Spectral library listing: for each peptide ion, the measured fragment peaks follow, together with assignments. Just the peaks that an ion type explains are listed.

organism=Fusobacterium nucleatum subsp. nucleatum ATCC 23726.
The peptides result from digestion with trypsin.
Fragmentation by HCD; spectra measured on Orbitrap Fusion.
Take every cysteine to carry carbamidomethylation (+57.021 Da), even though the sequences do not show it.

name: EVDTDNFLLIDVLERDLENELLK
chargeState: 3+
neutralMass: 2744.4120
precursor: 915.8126
mz_array: [201.124,906.513,260.198,963.055,211.108,849.971,326.136,217.083,803.325,735.915,427.184,373.282,793.429,229.119,1585.848,199.072,1036.590,375.204,377.147,189.088,199.181,1259.162,314.099,616.369,446.153,1698.932,478.195,1470.822,230.078,1093.610,227.176,331.126,1151.125,262.119,244.094,1371.753,332.110,234.124,490.232,1129.624,261.161,1812.016,858.497,342.204,542.212,357.178,1201.649,502.326,656.255,242.187,374.248,1258.669,745.412,1250.655,841.449,215.103,441.273,1568.828,233.166]
intensity_array: [100,35,33,29,28,24,21,20,20,17,16,15,14,14,14,14,13,13,13,12,12,11,11,11,10,10,9,9,9,9,9,9,8,8,8,7,7,7,7,7,7,7,7,6,6,5,5,5,5,5,5,5,4,4,4,4,4,4,4]
label: ["a2+","y15++","y2+","y16++","b2-H2O+","y14++","b3-H2O+","int DT","b7-H2O+","y12++","b4-H2O+","y3+","y13++","b2+","y13+","int DT-H2O","y17++","int NFL","int DNF","int DT-CO","int LL-CO","y21++","int DTD-H2O","y5+","int DTDN","y14+","int TDNF","y12+","int DN","y18++","int LL","int TDN","y19++","int NF","int EN","y11+","int DTD","int NF-CO","int DNFL","y9+","int FL","y15+","y7+","int LID","b5-H2O+","int LEN","y20++","y4+","b6-H2O+","y2-H2O+","int FLL","y10+","y6+","y21-NH3++","y14-NH3++","int VD","int LIDV","y13-NH3+","int FL-CO"]
Certainty: 0.99

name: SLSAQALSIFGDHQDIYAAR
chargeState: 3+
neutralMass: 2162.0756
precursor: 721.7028
mz_array: [173.129,1292.603,1145.535,201.124,973.487,646.806,593.342,836.428,1492.719,708.369,270.146,358.173,158.093,746.864,200.103,287.136,175.119,480.257,838.924,803.908,573.272,1405.688,159.077,803.408,288.156,1088.516,487.248,269.125,341.183,254.150,313.188,703.348,272.161,540.278,894.445,317.194,185.129,271.141,157.134]
intensity_array: [100,42,41,40,39,30,27,21,21,20,19,19,18,18,16,16,15,14,12,12,10,10,10,10,9,9,9,9,9,9,8,8,8,7,7,7,6,6,6]
label: ["a2+","y11+","y10+","b2+","y8+","y11++","y5+","y7+","y13+","y6+","b3-H2O+","int SAQA","y1-NH3+","y13++","int AQ","int SAQ","y1+","y4+","y15++","y14++ M+1","y10++","y12+","int SA","y14++","b3+","y9+","b5+","int SAQ-H2O","b4-H2O+","int LSA-H2O","int QAL","y12++","int LSA","b6-H2O+","y16-NH3++","y3+","int AL","int AQA","int AL-CO"]
Certainty: 0.99